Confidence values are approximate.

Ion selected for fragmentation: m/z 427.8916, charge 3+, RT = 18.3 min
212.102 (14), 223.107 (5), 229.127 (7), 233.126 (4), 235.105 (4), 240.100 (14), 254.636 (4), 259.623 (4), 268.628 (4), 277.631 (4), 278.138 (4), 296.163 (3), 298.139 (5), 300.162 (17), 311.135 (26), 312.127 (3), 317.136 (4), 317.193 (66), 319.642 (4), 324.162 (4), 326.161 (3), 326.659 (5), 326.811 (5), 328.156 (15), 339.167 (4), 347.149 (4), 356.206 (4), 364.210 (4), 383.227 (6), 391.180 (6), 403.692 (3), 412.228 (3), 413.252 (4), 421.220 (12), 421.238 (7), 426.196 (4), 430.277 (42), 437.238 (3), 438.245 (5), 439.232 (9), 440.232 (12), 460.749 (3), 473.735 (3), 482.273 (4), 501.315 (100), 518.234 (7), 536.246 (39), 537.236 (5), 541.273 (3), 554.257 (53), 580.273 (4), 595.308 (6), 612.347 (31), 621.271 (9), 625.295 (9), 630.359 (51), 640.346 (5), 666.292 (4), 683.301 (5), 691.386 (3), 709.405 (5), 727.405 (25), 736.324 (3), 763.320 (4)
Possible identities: {"(-17.03)-QEAKDPEALAAR": "90%"}
PTMs: cyclisation to pyroglutamate on the N-terminus
Calculated monoisotopic mass: 1280.6361 Da
Bonds covered: 5 of 11
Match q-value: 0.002
Taxon: Caulobacter vibrioides
Precursor neutral mass: 1280.653 Da
Annotated peaks:
- 229.127: y2-NH3
- 298.139: internal PEA
- 300.162: y3-NH3
- 317.193: y3
- 364.210: y7²⁺
- 413.252: y4-NH3
- 430.277: y4
- 501.315: y5
- 537.236: b5-H2O
- 612.347: y6-H2O
- 630.359: y6
- 709.405: y7-H2O
- 727.405: y7
- 763.320: b7-H2O

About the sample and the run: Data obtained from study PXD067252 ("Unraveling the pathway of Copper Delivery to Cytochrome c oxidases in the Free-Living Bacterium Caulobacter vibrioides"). This sample is of Caulobacter vibrioides NA1000 origin. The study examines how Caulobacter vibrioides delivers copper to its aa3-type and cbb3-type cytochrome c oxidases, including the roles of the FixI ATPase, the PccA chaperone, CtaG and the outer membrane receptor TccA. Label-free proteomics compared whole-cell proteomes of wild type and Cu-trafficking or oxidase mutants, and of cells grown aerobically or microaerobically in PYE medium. Experimental condition: strain: NA1000; material: whole cells. Protease: trypsin. Mass spectrometer used: timsTOF Pro.